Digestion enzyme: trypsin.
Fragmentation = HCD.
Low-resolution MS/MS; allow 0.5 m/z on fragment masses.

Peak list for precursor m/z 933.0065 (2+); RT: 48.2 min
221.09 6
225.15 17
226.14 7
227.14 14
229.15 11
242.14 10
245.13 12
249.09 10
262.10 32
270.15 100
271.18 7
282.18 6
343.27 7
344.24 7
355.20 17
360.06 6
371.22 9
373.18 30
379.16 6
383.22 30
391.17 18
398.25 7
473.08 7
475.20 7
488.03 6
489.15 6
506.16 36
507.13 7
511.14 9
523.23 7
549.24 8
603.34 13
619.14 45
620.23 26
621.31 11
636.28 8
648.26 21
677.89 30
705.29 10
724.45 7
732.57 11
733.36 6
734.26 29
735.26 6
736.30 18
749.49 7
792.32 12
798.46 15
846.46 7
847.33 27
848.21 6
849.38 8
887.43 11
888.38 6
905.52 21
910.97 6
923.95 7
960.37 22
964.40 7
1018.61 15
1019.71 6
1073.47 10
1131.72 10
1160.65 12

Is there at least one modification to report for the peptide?
No, none.

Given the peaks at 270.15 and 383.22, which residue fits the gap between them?
The distance between the peaks is 113.07, which fits the residue mass of leucine or isoleucine (L/I), 113.08.

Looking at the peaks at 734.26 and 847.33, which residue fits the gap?
The distance between the peaks is 113.07, which fits the residue mass of leucine or isoleucine (L/I), 113.08.

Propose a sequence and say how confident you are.
GVILQHGSILLDLDEDK
Match probability: 99%

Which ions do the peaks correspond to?
242.14	a3
245.13	y2-NH3
262.10	y2
270.15	b3
355.20	a4
383.22	b4
391.17	y3
506.16	y4
507.13	y4 13C
511.14	b5
619.14	y5
648.26	b6
677.89	y12++
705.29	b7
734.26	y6
735.26	y6 13C
792.32	b8
798.46	y14++
847.33	y7
848.21	y7 13C
887.43	b9-H2O
905.52	b9
923.95	precursor-H2O++
960.37	y8
1018.61	b10
1019.71	b10 13C
1073.47	y9
1131.72	b11
1160.65	y10

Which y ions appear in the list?
y2, y3, y4, y5, y6, y7, y8, y9, y10, y12 and y14.

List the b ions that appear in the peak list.
b3, b4, b5, b6, b7, b8, b9, b10 and b11.

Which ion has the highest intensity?
m/z: 270.15 | Ion: b3 | Description: the first 3 residues (GVI), charge 1+